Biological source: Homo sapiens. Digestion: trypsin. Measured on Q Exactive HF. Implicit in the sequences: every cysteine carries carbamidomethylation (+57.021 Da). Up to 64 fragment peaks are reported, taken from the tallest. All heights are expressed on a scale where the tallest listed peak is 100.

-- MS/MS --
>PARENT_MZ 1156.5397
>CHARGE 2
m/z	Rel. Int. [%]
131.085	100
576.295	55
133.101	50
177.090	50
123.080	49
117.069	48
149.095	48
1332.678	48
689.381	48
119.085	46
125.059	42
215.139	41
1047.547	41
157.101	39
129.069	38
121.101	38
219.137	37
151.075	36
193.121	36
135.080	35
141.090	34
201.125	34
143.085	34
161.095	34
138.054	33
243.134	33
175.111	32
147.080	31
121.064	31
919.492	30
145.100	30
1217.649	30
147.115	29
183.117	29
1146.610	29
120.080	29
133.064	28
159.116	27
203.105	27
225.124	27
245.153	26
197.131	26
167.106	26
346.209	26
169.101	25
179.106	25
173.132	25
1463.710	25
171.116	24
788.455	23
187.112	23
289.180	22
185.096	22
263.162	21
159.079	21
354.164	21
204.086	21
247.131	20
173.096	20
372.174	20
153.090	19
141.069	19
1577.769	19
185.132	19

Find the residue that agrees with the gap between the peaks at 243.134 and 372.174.
The peaks are 129.040 apart, matching glutamate (E) with residue mass 129.043.

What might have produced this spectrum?
ELEFDTNMDAVQMVITEAQK
Estimated confidence: firm
Other candidates: none

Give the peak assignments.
{"imm(F)": 120.080, "y1+": 147.115, "a2+": 215.139, "b2-H2O+": 225.124, "b2+": 243.134, "y3+": 346.209, "b3-H2O+": 354.164, "b3+": 372.174, "y5+": 576.295, "y6+": 689.381, "y7+": 788.455, "y8+": 919.492, "y9+": 1047.547, "y10+": 1146.610, "y11+": 1217.649, "y12+": 1332.678, "y13+": 1463.710, "y14+": 1577.769}

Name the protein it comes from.
Laminin subunit gamma-2 (LAMC2, Q13753), residues 1064 to 1083.